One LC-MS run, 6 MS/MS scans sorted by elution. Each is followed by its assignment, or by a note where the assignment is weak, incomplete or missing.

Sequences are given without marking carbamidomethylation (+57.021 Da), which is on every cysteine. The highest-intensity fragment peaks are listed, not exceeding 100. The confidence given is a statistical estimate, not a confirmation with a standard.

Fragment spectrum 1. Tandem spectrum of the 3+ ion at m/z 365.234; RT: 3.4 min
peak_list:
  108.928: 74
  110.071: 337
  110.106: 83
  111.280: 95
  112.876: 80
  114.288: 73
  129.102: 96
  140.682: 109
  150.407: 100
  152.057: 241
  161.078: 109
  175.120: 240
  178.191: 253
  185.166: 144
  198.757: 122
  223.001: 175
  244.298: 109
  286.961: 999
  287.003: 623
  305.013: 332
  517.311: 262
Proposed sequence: no reliable match

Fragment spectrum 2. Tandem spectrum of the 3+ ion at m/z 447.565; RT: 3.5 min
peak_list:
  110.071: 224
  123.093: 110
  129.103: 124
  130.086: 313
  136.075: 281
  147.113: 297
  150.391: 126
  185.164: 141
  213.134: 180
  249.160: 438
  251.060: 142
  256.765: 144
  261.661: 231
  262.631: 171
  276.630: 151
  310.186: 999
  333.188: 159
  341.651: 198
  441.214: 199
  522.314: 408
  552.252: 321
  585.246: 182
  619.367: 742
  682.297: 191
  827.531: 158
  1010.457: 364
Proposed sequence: REEHLSEEAIK
Probability correct: 80%
Close rivals: none of these (20%)
Explained peaks: 1010.457 b8, 552.252 b4, 130.086 y1-NH3, 147.113 y1, 110.071 immonium H, 441.214 b7++, 276.630 b4++, 129.103 y1-H2O

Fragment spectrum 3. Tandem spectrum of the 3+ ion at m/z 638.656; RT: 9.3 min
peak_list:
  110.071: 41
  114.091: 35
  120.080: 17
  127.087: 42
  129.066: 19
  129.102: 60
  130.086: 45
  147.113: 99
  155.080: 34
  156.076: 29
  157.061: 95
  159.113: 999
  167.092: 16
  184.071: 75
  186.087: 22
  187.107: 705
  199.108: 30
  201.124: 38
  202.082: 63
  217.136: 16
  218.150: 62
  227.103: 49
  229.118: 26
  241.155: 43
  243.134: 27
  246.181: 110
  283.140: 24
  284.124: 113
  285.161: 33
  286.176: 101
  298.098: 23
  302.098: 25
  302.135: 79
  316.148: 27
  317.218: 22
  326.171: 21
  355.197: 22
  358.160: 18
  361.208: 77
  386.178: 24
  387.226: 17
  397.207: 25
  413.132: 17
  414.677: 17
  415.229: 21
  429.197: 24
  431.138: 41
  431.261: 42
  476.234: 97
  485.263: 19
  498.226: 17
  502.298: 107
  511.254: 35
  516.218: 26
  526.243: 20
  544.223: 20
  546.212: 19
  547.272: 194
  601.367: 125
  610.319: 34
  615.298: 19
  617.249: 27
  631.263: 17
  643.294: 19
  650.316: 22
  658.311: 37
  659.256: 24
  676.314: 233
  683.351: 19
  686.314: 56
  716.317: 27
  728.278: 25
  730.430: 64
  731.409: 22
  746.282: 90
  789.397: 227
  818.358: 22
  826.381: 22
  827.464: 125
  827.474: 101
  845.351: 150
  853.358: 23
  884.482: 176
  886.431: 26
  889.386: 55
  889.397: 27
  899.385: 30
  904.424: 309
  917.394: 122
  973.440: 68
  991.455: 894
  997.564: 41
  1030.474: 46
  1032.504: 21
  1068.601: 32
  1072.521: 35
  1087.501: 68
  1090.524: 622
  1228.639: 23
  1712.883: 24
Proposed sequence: unidentified

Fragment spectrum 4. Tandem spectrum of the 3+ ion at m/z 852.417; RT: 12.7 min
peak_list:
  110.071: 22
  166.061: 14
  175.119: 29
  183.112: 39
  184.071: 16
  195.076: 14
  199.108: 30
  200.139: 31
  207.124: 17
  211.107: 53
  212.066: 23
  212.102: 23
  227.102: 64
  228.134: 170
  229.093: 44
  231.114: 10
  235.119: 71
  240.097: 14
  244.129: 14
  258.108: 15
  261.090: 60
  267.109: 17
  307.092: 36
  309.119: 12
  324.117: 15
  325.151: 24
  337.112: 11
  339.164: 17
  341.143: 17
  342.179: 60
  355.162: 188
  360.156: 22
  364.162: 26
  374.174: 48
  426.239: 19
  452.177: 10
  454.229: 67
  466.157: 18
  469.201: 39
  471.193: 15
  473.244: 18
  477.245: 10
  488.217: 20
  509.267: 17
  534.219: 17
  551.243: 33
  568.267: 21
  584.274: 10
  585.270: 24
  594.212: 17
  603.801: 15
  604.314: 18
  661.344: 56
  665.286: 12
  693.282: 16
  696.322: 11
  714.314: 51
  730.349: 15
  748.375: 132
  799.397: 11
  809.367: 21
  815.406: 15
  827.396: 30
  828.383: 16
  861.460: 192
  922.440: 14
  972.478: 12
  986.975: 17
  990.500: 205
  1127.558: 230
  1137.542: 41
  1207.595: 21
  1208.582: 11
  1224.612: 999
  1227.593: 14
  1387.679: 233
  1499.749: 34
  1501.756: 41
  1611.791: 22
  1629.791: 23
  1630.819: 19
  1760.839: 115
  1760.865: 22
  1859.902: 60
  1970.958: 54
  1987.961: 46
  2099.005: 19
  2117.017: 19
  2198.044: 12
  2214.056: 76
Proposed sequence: unknown

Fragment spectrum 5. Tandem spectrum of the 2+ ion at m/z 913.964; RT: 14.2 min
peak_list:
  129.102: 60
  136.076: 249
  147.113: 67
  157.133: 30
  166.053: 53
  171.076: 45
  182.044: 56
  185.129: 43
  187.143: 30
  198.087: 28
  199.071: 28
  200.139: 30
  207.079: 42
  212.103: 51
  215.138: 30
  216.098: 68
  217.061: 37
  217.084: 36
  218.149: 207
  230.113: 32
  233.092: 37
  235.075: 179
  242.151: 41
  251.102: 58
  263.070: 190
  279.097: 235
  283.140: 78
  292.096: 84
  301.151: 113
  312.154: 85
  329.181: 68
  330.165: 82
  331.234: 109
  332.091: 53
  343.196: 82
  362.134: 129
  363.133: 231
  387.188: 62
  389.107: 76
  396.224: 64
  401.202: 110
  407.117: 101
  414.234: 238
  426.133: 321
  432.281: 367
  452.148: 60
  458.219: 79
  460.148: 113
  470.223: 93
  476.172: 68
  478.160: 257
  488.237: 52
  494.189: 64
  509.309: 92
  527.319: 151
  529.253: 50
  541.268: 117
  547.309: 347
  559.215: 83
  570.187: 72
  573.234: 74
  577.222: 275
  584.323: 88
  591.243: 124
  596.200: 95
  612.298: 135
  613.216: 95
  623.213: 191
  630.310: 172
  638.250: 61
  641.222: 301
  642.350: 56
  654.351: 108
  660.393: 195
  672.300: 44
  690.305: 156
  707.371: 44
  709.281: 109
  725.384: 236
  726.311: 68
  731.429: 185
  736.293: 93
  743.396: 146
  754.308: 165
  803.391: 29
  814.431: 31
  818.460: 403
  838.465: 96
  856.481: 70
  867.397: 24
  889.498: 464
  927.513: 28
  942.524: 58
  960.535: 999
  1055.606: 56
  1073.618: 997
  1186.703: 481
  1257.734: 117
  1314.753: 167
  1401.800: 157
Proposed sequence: unknown

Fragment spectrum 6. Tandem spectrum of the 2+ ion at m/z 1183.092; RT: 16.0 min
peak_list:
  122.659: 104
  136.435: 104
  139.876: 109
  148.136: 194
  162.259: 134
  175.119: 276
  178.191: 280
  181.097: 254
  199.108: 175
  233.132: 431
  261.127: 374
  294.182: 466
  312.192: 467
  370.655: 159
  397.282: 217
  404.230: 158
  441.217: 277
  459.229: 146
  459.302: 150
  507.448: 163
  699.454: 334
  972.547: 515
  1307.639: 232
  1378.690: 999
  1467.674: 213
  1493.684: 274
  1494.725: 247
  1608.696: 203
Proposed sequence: unassigned

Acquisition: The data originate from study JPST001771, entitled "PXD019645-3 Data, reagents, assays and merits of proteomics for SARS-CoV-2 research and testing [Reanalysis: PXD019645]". The sample: material: cells. Proteins were subjected to digestion with trypsin. Instrument used: Orbitrap Fusion Lumos.